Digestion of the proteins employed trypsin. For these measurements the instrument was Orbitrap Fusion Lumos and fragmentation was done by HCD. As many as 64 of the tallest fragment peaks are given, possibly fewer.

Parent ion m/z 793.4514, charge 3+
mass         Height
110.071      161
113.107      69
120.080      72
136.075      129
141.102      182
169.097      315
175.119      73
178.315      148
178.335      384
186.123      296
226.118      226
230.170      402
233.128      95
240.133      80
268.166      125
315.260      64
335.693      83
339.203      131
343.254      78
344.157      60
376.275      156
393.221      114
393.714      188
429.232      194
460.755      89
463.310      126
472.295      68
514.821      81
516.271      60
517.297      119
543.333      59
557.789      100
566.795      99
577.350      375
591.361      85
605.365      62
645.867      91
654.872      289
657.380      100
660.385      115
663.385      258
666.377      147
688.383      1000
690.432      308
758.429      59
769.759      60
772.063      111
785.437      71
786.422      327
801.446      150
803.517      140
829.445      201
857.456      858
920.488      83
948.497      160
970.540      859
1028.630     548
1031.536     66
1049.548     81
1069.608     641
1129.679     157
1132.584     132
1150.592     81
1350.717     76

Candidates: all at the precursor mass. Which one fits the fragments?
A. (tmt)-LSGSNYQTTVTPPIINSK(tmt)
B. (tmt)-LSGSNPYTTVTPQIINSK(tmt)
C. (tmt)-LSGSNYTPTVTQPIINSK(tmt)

B, (tmt)-LSGSNPYTTVTPQIINSK(tmt).

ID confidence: very strong
Fragment annotation: 136.075: Y immonium | 230.170: cleaved tag | 315.260: a1 | 339.203: int. PQI | 343.254: b1 | 376.275: y1 | 463.310: y2 | 514.821: y7²⁺ | 577.350: y3 | 660.385: a5 | 688.383: b5 | 690.432: y4 | 785.437: b6 | 803.517: y5 | 948.497: b7 | 1028.630: y7 | 1031.536: b8-H2O | 1049.548: b8 | 1129.679: y8 | 1132.584: b9-H2O | 1150.592: b9 | 1350.717: b11